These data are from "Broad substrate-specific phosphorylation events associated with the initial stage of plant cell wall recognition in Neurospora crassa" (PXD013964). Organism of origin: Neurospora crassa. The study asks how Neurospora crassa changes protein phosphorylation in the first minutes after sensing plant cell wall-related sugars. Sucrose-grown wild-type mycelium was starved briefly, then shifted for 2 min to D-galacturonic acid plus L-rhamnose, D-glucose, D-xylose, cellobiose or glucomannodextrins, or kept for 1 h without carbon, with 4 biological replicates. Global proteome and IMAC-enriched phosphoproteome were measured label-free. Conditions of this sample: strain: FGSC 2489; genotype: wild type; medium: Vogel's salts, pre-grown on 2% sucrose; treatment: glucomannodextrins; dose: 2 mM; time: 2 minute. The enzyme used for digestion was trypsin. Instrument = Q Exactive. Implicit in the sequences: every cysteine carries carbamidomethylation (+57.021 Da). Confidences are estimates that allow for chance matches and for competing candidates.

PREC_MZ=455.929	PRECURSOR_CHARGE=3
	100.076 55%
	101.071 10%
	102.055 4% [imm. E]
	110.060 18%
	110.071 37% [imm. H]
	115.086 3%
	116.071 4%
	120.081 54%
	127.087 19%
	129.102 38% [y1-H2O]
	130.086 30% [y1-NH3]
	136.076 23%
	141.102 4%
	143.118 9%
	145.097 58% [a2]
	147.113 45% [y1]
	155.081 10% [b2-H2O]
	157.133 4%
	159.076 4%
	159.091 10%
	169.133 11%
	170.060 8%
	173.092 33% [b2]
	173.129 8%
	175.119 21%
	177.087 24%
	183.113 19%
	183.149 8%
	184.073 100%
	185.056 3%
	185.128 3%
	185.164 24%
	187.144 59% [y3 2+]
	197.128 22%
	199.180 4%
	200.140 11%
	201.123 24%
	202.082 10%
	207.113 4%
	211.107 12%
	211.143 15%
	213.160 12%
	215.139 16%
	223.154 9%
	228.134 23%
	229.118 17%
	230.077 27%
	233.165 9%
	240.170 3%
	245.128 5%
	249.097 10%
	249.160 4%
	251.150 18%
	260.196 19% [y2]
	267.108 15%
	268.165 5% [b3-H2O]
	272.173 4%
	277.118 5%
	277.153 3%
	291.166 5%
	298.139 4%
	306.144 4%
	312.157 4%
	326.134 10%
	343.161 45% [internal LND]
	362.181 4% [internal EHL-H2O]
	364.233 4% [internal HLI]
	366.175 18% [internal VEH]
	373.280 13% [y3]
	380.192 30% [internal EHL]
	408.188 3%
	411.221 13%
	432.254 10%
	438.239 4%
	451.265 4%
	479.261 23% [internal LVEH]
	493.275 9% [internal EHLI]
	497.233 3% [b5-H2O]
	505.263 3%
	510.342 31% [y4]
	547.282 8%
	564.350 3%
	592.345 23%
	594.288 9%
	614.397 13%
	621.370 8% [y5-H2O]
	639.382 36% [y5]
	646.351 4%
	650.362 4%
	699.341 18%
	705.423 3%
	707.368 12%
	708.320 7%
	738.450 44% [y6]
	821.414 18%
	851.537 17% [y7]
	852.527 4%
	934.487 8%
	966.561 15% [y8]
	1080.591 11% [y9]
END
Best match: ATLNDLVEHLIK
Confidence in the match: confident
Close rivals: nothing close
Bond coverage: 10 of 11; From protein: Ubiquitin-activating enzyme E1 3 (NCU03526, V5IMY0); Species: Neurospora crassa; Order not shown by the fragments: A1-T2